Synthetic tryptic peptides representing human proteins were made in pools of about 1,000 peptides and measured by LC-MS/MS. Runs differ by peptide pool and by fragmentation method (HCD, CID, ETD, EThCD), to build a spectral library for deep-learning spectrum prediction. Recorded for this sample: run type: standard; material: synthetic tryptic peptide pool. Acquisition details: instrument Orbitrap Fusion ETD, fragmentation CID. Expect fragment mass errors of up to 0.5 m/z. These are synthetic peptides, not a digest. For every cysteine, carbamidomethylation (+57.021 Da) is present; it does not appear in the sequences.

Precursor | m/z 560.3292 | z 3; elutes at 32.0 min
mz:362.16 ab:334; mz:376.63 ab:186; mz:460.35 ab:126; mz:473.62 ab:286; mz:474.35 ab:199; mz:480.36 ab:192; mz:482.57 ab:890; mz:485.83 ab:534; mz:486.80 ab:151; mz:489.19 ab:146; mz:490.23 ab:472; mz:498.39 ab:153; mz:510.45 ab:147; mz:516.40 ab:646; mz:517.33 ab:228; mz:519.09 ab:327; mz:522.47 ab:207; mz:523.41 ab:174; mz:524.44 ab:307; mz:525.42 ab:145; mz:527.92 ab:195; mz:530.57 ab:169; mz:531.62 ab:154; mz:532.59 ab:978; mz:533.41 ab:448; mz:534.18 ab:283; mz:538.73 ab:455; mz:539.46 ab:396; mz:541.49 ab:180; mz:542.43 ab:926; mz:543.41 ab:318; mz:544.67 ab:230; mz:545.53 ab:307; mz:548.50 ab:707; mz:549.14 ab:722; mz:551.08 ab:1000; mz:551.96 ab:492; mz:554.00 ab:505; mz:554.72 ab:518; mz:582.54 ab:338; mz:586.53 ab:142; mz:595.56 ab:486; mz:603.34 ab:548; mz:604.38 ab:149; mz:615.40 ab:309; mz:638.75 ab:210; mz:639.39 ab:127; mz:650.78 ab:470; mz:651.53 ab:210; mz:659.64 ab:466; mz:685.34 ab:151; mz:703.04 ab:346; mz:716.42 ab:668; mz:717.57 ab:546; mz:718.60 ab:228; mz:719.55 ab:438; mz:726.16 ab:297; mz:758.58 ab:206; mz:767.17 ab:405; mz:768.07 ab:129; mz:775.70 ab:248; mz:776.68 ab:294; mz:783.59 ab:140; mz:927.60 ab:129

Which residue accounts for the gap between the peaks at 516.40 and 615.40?
The observed gap, 99.00, agrees with the residue mass of valine (V), 99.07.

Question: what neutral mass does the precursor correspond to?
From (m/z − 1.00728) × 3 we get 1677.966 Da.

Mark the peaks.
{"b3": 362.16, "y8^2": 482.57, "y12^3": 485.83, "b4": 490.23, "y4-18": 498.39, "y4": 516.40, "y4 13C": 517.33, "y9^2": 538.73, "parent-18^3": 554.72, "b10^2": 582.54, "y10^2": 595.56, "b5": 603.34, "b5 13C": 604.38, "y5": 615.40, "b11^2": 638.75, "y11^2": 659.64, "b12^2": 703.04, "b6": 716.42, "b13^2": 767.17, "b8": 927.60}

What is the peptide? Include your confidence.
[Gln->pyro-Glu]-QLHQLLPNHVLQKK [near certain]

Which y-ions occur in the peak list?
y4, y5, y8, y9, y10, y11 and y12.

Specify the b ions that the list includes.
b3, b4, b5, b6, b8, b10, b11, b12 and b13.

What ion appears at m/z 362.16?
The ion b3 accounts for m/z 362.16: the first 3 residues (QLH), charge 1+.